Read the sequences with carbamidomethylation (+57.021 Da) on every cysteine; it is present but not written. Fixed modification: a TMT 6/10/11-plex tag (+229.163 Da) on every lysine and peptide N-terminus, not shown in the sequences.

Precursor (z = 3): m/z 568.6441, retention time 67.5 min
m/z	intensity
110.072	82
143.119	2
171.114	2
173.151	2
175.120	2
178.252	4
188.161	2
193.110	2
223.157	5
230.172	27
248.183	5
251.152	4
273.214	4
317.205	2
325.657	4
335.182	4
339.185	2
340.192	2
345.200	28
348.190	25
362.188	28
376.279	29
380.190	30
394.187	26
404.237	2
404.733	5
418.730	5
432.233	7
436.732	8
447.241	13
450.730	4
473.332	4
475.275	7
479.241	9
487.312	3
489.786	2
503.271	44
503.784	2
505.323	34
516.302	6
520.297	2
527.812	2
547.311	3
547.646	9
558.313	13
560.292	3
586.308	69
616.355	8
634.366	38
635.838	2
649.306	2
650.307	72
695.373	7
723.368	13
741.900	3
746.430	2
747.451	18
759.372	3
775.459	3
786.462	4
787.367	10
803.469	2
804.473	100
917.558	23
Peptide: N(+0.98)SAM(+15.99)HLGLEEK
Conf.: 0.99
Molecular formula: C67[13C]8H124N16[15N]2O24S
Calculated mass: 1702.8966 Da
Precursor mass error: +8.2 ppm
Share of listed intensity explained: 76%
Bond coverage: 10 of 10
Protein: Quinolinate synthase (nadA, B8FY93)
Residues: 183-193
Organism: Desulfitobacterium hafniense
Precursor neutral mass: 1702.910 Da
Annotated peaks: 110.072: imm. H; 143.119: LG-CO internal; 171.114: LG internal; 223.157: HL-CO internal; 230.172: intact tag; 251.152: HL internal; 317.205: a1; 345.200: b1; 376.279: y1; 394.187: b5²⁺; 404.237: a2; 432.233: b2; 450.730: b6²⁺; 475.275: a3; 479.241: b7²⁺; 487.312: y2-H2O; 503.271: b3; 505.323: y2; 527.812: y7²⁺; 547.311: precursor-CH4SO³⁺; 586.308: b4-CH4SO; 616.355: y3-H2O; 634.366: y3; 650.307: b4; 723.368: b5-CH4SO; 747.451: y4; 759.372: a5; 786.462: y5-H2O; 787.367: b5; 804.473: y5; 917.558: y6

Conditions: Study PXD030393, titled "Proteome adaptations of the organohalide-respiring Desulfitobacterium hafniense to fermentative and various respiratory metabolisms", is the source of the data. The origin of the sample is Desulfitobacterium hafniense DCB-2. Experimental condition: strain: DCB-2; material: cells; extract: OFF-Gel peptide fraction; fraction: 02. For digestion, trypsin was used. Precursors were fragmented using HCD; instrument: Orbitrap Fusion Lumos.